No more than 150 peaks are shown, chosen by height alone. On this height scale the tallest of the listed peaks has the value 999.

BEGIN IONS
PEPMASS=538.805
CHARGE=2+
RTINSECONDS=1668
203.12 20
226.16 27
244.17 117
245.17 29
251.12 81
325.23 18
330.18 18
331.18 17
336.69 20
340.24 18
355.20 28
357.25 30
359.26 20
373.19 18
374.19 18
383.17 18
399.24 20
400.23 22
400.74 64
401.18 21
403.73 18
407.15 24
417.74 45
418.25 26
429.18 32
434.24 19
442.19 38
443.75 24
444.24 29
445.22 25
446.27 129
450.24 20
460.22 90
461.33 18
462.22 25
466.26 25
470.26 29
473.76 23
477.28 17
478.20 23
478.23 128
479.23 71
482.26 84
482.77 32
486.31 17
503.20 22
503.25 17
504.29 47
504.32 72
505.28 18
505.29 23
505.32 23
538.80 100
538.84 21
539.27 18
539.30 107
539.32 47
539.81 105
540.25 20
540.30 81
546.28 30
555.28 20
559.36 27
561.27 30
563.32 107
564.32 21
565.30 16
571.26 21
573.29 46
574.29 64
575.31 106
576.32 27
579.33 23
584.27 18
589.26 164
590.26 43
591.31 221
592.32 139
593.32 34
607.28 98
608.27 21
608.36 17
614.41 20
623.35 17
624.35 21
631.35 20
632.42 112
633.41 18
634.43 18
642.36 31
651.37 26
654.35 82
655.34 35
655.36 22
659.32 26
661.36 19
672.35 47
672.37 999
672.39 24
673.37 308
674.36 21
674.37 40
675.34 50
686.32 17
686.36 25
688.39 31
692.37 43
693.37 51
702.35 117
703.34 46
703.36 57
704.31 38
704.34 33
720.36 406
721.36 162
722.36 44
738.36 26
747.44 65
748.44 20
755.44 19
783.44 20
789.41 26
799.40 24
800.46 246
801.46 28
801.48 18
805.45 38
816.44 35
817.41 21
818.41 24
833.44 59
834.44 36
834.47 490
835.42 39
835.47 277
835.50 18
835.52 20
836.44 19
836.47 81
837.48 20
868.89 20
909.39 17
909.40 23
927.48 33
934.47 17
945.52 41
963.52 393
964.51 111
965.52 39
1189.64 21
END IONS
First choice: IESDKFLPK
Match confidence: 0.99
Lower-ranked matches: n/a
Modified residues: none; Elemental formula: C50H81N11O15; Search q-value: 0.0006
Peak labels: 244.17: y2, 357.25: y3, 504.32: y4, 632.42: y5, 747.44: y6, 834.47: y7, 417.74: y7^2+, 963.52: y8, 482.26: y8^2+, 573.29: b5, 720.36: b6, 833.44: b7, 226.16: y2-H2O, 945.52: y8-H2O, 473.76: y8-NH3^2+, 555.28: b5-H2O, 702.35: b6-H2O, 805.45: a7, 538.80: p^2+, 478.23: int. SDKF, 504.29: int. DKFL, 245.17: y2 isotope, 479.23: int. SDKF isotope, 505.29: int. DKFL isotope, 505.32: y4 isotope, 539.30: p^2+ isotope, 539.81: p^2+ 2nd isotope, 703.36: b6-H2O isotope, 721.36: b6 isotope, 722.36: b6 2nd isotope, 834.44: b7 isotope, 835.47: y7 isotope, 964.51: y8 isotope, 965.52: y8 2nd isotope

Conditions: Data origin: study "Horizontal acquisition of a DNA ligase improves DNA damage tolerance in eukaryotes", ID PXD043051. Species sampled: Adineta vaga. Recorded for this sample: material: whole animal soluble protein extract. Enzyme used for proteolysis: trypsin. The instrument was timsTOF Pro.